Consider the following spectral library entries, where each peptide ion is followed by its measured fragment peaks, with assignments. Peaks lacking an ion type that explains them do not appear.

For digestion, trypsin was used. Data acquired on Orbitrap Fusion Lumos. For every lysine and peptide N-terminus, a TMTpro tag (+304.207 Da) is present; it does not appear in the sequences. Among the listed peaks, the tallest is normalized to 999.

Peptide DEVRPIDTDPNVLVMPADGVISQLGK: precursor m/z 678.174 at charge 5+
212.10:62 <internal PN>
213.16:17 <internal VL>
216.10:45 <internal SQ>
272.12:19 <internal DGV>
284.12:101 <internal PAD>
305.21:26 <whole tag>
311.17:28 <internal PNV>
329.18:23 <internal ISQ>
341.14:137 <internal PADG>
420.24:35 <b1>
440.21:174 <internal PADGV>
451.32:180 <y1>
508.34:851 <y2>
565.31:74 <b7++>
621.43:274 <y3>
673.35:668 <b9++>
694.91:73 <y11++>
721.88:88 <b10++>
749.48:48 <y4>
778.90:881 <b11++>
779.40:999 <b11++ M+1>
828.43:454 <b12++>
828.93:571 <b12++ M+1>
836.51:141 <y5>
884.97:290 <b13++>
885.47:446 <b13++ M+1>
934.51:162 <b14++>
935.01:212 <b14++ M+1>
949.60:78 <y6>
1000.03:35 <b15++>
1345.69:18 <b9>
Probability correct: 0.99

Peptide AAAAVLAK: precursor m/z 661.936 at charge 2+
305.21:192 <whole tag>
313.19:17 <internal AAAV>
348.26:163 <a1>
376.25:544 <b1>
419.29:54 <a2>
447.29:392 <b2>
451.32:521 <y1>
490.33:64 <a3>
518.33:469 <b3>
522.36:583 <y2>
561.37:53 <a4>
589.36:884 <b4>
635.44:691 <y3>
652.93:32 <prec-H2O++>
688.43:999 <b5>
734.51:290 <y4>
773.52:30 <a6>
801.51:666 <b6>
805.54:308 <y5>
872.55:324 <b7>
876.58:216 <y6>
947.62:269 <y7>
Probability correct: 0.99

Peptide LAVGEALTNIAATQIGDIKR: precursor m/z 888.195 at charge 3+
216.10:71 <internal TN>
258.11:69 <internal GEA>
286.14:40 <internal VGE>
305.21:284 <whole tag>
329.18:106 <internal LTN>
357.18:44 <internal AVGE>
360.76:450 <y3++>
390.30:284 <a1>
400.22:64 <internal ALTN>
418.30:999 <b1>
489.34:818 <b2>
560.41:75 <a3>
588.40:765 <b3>
607.42:77 <y2>
617.87:149 <y8++>
645.42:237 <b4>
653.39:158 <y9++>
688.91:170 <y10++>
703.48:33 <y3-NH3>
720.50:444 <y3>
746.47:68 <a5>
774.47:620 <b5>
845.50:941 <b6>
882.52:353 <prec-NH3+++>
892.55:488 <y5>
909.54:99 <y14++>
945.06:80 <y15++>
945.56:157 <y15++ M+1>
958.59:382 <b7>
988.61:66 <y6-NH3>
1005.64:282 <y6>
1038.09:238 <y17++>
1038.59:420 <y17++ M+1>
1059.63:153 <b8>
1087.63:90 <y18++>
1116.67:91 <y7-NH3>
1123.14:203 <y19++>
1123.65:355 <y19++ M+1>
1133.70:224 <y7>
1173.68:244 <b9>
1234.74:470 <y8>
1305.78:526 <y9>
1357.79:114 <b11>
1359.78:119 <y10-NH3>
1376.82:818 <y10>
1428.83:56 <b12>
1489.90:170 <y11>
1529.88:38 <b13>
1603.94:180 <y12>
1604.94:198 <y12 M+1>
1657.94:42 <b14>
1704.99:218 <y13>
1705.99:274 <y13 M+1>
1818.07:82 <y14>
1889.10:67 <y15>
1943.07:45 <b17>
1944.06:87 <b17 M+1>
2075.18:103 <y17>
2076.18:153 <y17 M+1>
Probability correct: 0.99

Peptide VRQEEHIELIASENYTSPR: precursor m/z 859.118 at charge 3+
243.13:14 <internal IE>
255.15:53 <y2-NH3>
272.17:44 <y2>
356.22:20 <internal IEL>
359.20:26 <y3>
409.25:19 <b4++>
460.25:15 <y4>
473.77:149 <b5++>
533.78:69 <b6-NH3++>
542.30:534 <b6++>
598.84:265 <b7++>
623.31:43 <y5>
654.85:57 <b8-NH3++>
663.36:999 <b8++>
711.39:50 <b9-NH3++>
719.90:540 <b9++>
737.35:115 <y6>
776.44:179 <b10++>
811.96:75 <b11++>
846.47:43 <b12-H2O++>
853.11:76 <prec-H2O+++>
866.40:71 <y7>
929.49:30 <b5-NH3>
946.52:64 <b5>
953.43:250 <y8>
977.02:24 <b14++>
1006.46:24 <y9-H2O>
1024.47:453 <y9>
1083.59:67 <b6>
1137.55:222 <y10>
1250.63:190 <y11>
1325.71:21 <b8>
1361.67:26 <y12-H2O>
1379.68:200 <y12>
1492.77:67 <y13>
1629.83:36 <y14>
Probability correct: 0.99